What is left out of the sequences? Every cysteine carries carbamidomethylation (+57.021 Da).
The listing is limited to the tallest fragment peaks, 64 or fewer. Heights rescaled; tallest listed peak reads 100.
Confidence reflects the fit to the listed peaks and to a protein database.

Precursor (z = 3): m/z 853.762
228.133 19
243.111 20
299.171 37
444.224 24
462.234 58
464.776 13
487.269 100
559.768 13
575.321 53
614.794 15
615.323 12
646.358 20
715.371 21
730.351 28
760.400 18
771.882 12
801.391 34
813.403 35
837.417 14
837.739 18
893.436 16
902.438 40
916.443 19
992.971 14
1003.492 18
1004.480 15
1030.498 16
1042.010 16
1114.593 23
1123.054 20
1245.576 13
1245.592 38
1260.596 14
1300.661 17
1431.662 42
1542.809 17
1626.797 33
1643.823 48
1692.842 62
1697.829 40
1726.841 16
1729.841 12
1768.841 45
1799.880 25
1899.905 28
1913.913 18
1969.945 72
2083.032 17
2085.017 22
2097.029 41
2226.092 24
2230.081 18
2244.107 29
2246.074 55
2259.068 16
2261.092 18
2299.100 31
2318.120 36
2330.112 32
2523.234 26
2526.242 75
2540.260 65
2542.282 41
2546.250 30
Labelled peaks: none
What it could be: no peptide assigned

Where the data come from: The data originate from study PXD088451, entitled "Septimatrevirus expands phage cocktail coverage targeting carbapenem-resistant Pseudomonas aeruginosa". The proteins underwent trypsin digestion. The mass spectrometer used for acquisition was timsTOF HT.